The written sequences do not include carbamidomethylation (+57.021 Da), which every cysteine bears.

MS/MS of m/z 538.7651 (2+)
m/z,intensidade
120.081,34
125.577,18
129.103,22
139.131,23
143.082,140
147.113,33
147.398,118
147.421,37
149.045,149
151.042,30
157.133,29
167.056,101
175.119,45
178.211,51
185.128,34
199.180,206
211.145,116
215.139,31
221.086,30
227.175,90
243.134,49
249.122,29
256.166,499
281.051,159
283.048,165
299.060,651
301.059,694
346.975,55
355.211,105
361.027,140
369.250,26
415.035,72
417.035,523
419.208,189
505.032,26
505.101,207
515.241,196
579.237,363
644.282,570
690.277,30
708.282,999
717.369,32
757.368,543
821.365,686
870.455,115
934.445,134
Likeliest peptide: AALLECPM(ox)R (prob. 0.99)
PTMs: oxidation on M8
Bonds covered: 6 of 8
Neutral mass: 1075.516 Da
Residues the ladder does not order: P7-M8
Fragment annotation: 175.119 y1 | 419.208 y3 | 579.237 y4 | 708.282 y5 | 821.365 y6 | 934.445 y7 | 143.082 b2 | 256.166 b3 | 369.250 b4 | 355.211 y3-64 | 515.241 y4-64 | 644.282 y5-64 | 690.277 y5-18 | 757.368 y6-64 | 870.455 y7-64

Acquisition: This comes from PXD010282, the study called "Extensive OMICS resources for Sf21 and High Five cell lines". The study covers Spodoptera frugiperda and Trichoplusia ni. Recorded for this sample: strain: High Five; material: cells; extract: tryptic peptides, high pH reversed-phase prefractionated; method: MaxQuant Andromeda peak list, HCD FTMS. Proteolysis: trypsin. These are deconvoluted peaks, so an ion of higher charge, the precursor included, can appear at its 1+ m/z.